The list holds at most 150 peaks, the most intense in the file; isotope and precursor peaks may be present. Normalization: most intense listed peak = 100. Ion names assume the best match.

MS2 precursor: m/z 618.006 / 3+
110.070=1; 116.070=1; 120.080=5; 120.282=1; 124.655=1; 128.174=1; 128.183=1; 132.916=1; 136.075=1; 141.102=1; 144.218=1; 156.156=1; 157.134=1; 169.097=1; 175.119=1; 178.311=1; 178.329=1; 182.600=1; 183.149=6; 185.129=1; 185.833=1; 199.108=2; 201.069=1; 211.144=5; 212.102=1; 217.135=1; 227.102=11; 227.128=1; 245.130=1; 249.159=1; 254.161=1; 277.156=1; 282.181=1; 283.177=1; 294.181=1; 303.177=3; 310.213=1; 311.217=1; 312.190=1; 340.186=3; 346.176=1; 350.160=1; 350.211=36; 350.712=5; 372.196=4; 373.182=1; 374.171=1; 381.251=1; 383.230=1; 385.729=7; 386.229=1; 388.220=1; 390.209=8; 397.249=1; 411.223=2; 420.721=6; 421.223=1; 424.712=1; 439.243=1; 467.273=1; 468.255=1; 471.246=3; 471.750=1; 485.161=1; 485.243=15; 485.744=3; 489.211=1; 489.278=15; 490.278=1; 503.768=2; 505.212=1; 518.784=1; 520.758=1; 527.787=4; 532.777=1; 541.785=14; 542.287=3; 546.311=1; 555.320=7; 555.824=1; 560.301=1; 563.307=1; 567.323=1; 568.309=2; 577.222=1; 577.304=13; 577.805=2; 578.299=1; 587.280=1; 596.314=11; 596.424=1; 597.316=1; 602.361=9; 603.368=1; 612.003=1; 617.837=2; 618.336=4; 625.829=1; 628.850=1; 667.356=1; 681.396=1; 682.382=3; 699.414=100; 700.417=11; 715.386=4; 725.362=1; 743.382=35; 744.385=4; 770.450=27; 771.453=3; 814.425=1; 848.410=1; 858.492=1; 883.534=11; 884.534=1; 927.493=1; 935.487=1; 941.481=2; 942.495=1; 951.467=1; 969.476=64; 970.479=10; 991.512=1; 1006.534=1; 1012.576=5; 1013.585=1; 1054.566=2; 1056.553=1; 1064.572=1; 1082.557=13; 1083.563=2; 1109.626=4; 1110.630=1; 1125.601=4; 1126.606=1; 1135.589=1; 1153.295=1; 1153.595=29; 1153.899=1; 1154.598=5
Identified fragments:
175.119: y1
303.177: y3
390.209: y4
489.278: y5
602.361: y6
699.414: y7
350.211: y7++
770.450: y8
385.729: y8++
883.534: y9
1012.576: y10
1109.626: y11
555.320: y11++
628.850: y12++
254.161: b2
467.273: b5
596.314: b6
743.382: b7
372.196: b7++
420.721: b8++
969.476: b9
485.243: b9++
1082.557: b10
541.785: b10++
1153.595: b11
577.304: b11++
625.829: b12++
373.182: y4-NH3
546.311: y11-H2O++
578.299: b6-H2O
951.467: b9-H2O
532.777: b10-H2O++
1135.589: b11-H2O
715.386: a7
941.481: a9
1054.566: a10
1125.601: a11
612.003: parent-H2O+++
141.102: int. AP-CO
157.134: int. LA-CO
169.097: int. AP
183.149: int. PL-CO
185.129: int. LA
199.108: int. PE-CO
211.144: int. PL
212.102: int. PGG
217.135: int. FP-CO
227.102: int. PE
245.130: int. FP
282.181: int. LAP
310.213: int. PLV
340.186: int. PEL
374.171: int. EFP
381.251: int. APLV
411.223: int. PELA
587.280: int. PGGVEF
120.080: Imm-F
311.217: int. PLV M+1
350.712: y7++ M+1
386.229: y8++ M+1
421.223: b8++ M+1
485.744: b9++ M+1
490.278: y5 M+1
542.287: b10++ M+1
555.824: y11++ M+1
577.805: b11++ M+1
597.316: b6 M+1
603.368: y6 M+1
700.417: y7 M+1
744.385: b7 M+1
771.453: y8 M+1
884.534: y9 M+1
970.479: b9 M+1
1013.585: y10 M+1
1083.563: b10 M+1
1110.630: y11 M+1
1126.606: a11 M+1
1154.598: b11 M+1
Hits:
1) RPGGVEFPELAPLVSGAR - 0.50
2) RPGGVEFPEIAPLVSGAR - 0.50
Leucine and isoleucine cannot be told apart here.
Observed mass: 1850.996 Da

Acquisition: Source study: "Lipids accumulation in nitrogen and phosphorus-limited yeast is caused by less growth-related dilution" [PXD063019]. The study covers Yarrowia lipolytica and Rhodotorula toruloides. Sample conditions: strain: IFO0880; material: cells; method: label-free data-dependent acquisition, Orbitrap Fusion Lumos. Digest: trypsin. Method used for fragmentation: HCD.